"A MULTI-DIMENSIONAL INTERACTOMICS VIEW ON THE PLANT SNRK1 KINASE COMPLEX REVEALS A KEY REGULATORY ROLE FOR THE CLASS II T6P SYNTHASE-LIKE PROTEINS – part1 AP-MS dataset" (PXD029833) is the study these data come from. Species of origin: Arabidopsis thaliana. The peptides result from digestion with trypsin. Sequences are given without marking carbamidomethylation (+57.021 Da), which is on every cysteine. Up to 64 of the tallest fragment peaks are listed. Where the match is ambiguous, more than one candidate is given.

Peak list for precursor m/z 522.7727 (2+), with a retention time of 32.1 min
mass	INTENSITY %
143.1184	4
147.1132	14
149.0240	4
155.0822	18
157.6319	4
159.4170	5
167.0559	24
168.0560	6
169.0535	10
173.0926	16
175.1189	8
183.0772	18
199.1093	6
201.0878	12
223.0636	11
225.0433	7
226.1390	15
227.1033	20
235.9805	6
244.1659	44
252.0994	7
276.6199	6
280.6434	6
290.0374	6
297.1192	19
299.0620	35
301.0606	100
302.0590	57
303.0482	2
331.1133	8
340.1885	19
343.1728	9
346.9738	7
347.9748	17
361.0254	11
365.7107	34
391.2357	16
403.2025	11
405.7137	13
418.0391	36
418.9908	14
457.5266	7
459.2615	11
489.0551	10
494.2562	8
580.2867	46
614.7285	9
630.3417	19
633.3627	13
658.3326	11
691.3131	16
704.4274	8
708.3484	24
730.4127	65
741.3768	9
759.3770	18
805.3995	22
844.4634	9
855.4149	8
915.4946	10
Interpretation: EANPELFPK
Match probability: 99%
Mods: none
Elemental formula: C48H73N11O15
Share of listed intensity explained: 29%
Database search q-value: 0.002
Precursor neutral mass: 1043.531 Da
Fragment ions:
147.11  y1
173.09  a2
183.08  b2-H2O
201.09  b2
244.17  y2
297.12  b3-H2O
340.19  PEL internal
365.71  y6²⁺
391.24  y3
633.36  y5
730.41  y6
844.46  y7
915.49  y8